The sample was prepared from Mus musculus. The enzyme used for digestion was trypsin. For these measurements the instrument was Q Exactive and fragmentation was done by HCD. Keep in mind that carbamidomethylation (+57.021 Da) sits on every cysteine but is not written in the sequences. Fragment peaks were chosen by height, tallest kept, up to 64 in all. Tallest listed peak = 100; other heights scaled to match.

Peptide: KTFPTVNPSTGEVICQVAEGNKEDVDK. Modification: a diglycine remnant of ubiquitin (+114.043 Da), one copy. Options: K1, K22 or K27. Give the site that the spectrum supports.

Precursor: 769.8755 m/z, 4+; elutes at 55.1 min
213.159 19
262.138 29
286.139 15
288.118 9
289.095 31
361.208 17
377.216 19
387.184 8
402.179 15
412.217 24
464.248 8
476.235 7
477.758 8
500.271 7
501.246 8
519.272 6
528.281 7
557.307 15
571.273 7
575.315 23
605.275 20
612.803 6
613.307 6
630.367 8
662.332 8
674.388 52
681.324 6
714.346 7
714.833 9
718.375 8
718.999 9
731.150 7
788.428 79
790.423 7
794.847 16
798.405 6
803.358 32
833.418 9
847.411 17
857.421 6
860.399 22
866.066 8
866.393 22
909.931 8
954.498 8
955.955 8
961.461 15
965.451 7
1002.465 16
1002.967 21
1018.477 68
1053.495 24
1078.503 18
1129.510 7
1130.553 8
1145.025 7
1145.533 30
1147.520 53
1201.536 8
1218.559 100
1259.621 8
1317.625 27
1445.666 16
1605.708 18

KTFPTVNPSTGEVICQVAEGNK(gg)EDVDK, with K22 as the site. Evidence: y2 at 262.138, y3 at 361.208 and y5 at 605.275. Fits K22. Does not fit K27. Judged by y8 at 1018.477, y9 at 1147.520 and y10 at 1218.559, the fit is to K22 and not to K1.

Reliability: 99%
Labelled peaks: 262.138: y2 | 361.208: y3 | 476.235: y4 | 605.275: y5 | 847.411: y6 | 961.461: y7 | 1018.477: y8 | 1147.520: y9 | 1218.559: y10 | 1317.625: y11 | 1445.666: y12 | 1605.708: y13 | 803.358: y13++ | 1002.465: y17++ | 1145.025: y20++ | 377.216: b3 | 575.315: b5 | 674.388: b6 | 788.428: b7 | 1259.621: b12 | 1129.510: y9-H2O | 1201.536: y10-NH3 | 714.346: y12-H2O++ | 714.833: y12-NH3++ | 794.847: y13-NH3++ | 965.451: y16-NH3++ | 557.307: b5-H2O | 954.498: b9-H2O | 477.758: b9-H2O++ | 528.281: b10-H2O++ | 213.159: int. VI | 286.139: int. PST | 288.118: int. TGE | 289.095: int. CQ | 387.184: int. TGEV | 402.179: int. ICQ | 412.217: int. PTVN | 501.246: int. VICQ | 571.273: int. PSTGEV | 1002.967: y17++ iso1